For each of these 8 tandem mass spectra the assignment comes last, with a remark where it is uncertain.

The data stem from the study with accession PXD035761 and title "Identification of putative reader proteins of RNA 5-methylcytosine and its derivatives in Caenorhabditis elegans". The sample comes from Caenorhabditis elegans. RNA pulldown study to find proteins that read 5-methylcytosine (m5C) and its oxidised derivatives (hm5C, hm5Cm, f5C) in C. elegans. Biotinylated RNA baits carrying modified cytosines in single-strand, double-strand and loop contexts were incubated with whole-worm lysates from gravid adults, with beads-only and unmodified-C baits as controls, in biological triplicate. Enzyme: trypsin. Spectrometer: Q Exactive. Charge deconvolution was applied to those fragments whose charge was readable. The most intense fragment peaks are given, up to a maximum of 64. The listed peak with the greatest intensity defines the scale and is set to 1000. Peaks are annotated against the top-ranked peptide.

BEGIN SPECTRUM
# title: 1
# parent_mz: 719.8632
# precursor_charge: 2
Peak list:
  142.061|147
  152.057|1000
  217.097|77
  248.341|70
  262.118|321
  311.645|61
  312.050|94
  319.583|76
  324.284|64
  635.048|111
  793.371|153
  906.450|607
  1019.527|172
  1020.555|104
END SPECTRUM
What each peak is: 793.371 = y7; 906.450 = y8 +L; 1019.527 = y9 +I; 262.118 = b2 +FN
Ranking:
  FNSAILNNTETSK	highly likely
PTMs: none | Formula: C61H99N17O23 | Calculated monoisotopic mass: 1437.7100 Da | Precursor error: +1.3 ppm | Matched intensity: 41% | Cleavages seen: 4 of 12 | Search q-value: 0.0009 | Source protein: Guanine nucleotide-binding protein-like 3 homolog (nst-1, Q21086) | Observed mass: 1437.712 Da | Residues the ladder does not order: F1-N2, S3-A4, N7-K13

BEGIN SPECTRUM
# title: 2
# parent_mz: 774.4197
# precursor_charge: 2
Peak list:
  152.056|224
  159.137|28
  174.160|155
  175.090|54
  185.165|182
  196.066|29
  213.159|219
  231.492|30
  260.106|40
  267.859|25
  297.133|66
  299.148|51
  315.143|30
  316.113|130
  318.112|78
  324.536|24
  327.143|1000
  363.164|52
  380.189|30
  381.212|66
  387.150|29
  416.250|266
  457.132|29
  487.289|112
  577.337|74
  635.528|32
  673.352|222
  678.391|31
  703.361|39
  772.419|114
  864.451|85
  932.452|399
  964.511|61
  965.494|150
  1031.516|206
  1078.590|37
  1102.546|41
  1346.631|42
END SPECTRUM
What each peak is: 965.494 = y9; 1078.590 = y10 +L; 213.159 = b2 +LV; 185.165 = a2
Ranking:
  LVQELVGGDEIFTK	about even
Observed mass: 1546.825 Da

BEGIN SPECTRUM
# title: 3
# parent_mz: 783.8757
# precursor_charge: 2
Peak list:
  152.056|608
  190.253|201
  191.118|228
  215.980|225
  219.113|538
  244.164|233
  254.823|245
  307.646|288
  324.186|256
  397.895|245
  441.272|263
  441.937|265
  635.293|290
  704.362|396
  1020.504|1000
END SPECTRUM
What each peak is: 244.164 = y2 +PK; 1020.504 = y8; 219.113 = b2 +FA; 191.118 = a2
Ranking:
  FANDVELQQDYPK	highly likely
PTMs: none | Formula: C70H103N17O24 | Calculated monoisotopic mass: 1565.7362 Da | Precursor error: +0.4 ppm | Matched intensity: 38% | Cleavages seen: 3 of 12 | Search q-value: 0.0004 | Source protein: MIF4G domain-containing protein (ifg-1, A0A486WX07) | Observed mass: 1565.737 Da | Residues the ladder does not order: F1-A2, N3-V5, E6-Y11, P12-K13

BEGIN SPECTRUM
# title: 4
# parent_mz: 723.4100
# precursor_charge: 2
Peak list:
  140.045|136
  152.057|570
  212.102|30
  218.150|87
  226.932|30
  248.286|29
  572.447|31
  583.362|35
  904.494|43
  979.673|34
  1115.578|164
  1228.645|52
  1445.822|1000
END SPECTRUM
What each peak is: 218.150 = y2 +AK; 583.362 = b5; 904.494 = b8 +FSS; 1115.578 = b10 +PN; 1228.645 = b11 +I
Ranking:
  RVLVDFSSPNIAK	highly likely
PTMs: none | Formula: C65H108N18O19 | Calculated monoisotopic mass: 1444.8038 Da | Precursor error: +1.1 ppm | Matched intensity: 17% | Cleavages seen: 4 of 12 | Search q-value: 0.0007 | Source protein: Probable arginine--tRNA ligase, cytoplasmic (rars-1, Q19825) | Observed mass: 1444.805 Da | Residues the ladder does not order: R1-D5, F6-S8, P9-N10, A12-K13

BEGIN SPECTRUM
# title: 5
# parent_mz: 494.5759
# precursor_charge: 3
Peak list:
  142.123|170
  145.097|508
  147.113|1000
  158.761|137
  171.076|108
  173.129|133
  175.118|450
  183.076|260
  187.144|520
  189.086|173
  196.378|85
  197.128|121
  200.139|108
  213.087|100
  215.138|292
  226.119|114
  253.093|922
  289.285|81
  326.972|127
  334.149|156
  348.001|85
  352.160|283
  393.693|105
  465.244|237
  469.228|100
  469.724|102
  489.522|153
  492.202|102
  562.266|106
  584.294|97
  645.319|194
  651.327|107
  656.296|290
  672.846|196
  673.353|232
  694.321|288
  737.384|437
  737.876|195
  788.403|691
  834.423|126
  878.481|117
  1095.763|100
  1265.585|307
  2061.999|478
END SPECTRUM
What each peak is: 147.113 = y1 +K; 788.403 = y6; 253.093 = b2 +HD; 352.160 = b3 +V; 465.244 = b4 +L; 469.228 = b8^2; 562.266 = b9^2 +W; 334.149 = b3-H2O
Ranking:
  HDVLNDSRWPDK	almost certain
PTMs: none | Formula: C64H96N20O21 | Calculated monoisotopic mass: 1480.7059 Da | Precursor error: -0.0 ppm | Matched intensity: 33% | Cleavages seen: 7 of 11 | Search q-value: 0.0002 | Observed mass: 1480.706 Da | Residues the ladder does not order: H1-D2, N5-D6, S7-R8, P10-D11

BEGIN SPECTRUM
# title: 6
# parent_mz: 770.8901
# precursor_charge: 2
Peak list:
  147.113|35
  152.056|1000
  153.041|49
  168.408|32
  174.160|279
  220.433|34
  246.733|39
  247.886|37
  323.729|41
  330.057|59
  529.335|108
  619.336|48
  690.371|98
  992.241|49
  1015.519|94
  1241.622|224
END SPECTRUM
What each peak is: 147.113 = y1 +K; 529.335 = y5; 1015.519 = y9; 1241.622 = y11 +PE
Ranking:
  ADIPEEDELPITAK	highly likely
PTMs: none | Formula: C67H109N15O26 | Calculated monoisotopic mass: 1539.7668 Da | Precursor error: -0.8 ppm | Matched intensity: 21% | Cleavages seen: 4 of 13 | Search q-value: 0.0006 | Source protein: Uncharacterized protein T09A5.5 (T09A5.5, P45965) | Observed mass: 1539.766 Da | Residues the ladder does not order: A1-I3, P4-E5, E6-L9, P10-A13

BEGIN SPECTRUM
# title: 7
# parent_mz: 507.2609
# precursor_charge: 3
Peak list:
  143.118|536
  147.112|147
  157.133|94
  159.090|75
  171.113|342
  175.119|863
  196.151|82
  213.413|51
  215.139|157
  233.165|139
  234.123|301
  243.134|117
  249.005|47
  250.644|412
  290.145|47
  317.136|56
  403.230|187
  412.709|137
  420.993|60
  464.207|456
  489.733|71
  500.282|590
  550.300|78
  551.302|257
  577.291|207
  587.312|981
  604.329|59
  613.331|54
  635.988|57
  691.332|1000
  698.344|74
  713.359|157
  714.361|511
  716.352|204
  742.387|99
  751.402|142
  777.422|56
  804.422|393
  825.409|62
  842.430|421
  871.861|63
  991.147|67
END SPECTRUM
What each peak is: 175.119 = y1 +R; 290.145 = y2 +D; 403.230 = y3 +I; 500.282 = y4 +P; 250.644 = y4^2; 587.312 = y5 +S; 716.352 = y6 +E; 317.136 = b2 +RC(cam); 464.207 = b3 +F; 577.291 = b4 +L; 691.332 = b5 +N; 804.422 = b6 +L; 698.344 = y6-H2O; 215.139 = internal LE-CO; 243.134 = internal LE
Ranking:
  RC(cam)FLNLESPIDR	almost certain
PTMs: carbamidomethylation on C2 | Formula: C65H106N20O20S | Calculated monoisotopic mass: 1518.7613 Da | Precursor error: -0.3 ppm | Matched intensity: 58% | Cleavages seen: 10 of 11 | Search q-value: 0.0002 | Source protein: 2-oxoisovalerate dehydrogenase subunit beta, mitochondrial (bckd-1b, Q93619) | Observed mass: 1518.761 Da | Residues the ladder does not order: R1-C2

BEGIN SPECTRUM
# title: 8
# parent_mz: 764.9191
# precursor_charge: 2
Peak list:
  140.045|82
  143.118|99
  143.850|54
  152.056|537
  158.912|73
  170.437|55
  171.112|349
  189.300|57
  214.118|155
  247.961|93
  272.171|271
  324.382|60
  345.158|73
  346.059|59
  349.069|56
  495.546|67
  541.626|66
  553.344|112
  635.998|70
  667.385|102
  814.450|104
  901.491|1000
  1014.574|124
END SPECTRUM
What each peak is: 272.171 = y2 +PR; 553.344 = y5 +PIA; 667.385 = y6 +N; 814.450 = y7 +F; 901.491 = y8 +S; 1014.574 = y9 +I; 171.112 = b2 +AV; 143.118 = a2; 214.118 = internal VN; 345.158 = internal VNM
Ranking:
  AVVNMISFNPIAPR	almost certain
PTMs: none | Formula: C69H113N19O18S | Calculated monoisotopic mass: 1527.8232 Da | Precursor error: +0.3 ppm | Matched intensity: 64% | Cleavages seen: 7 of 13 | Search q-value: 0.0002 | Observed mass: 1527.824 Da | Residues the ladder does not order: A1-V2, V3-M5, P10-A12, P13-R14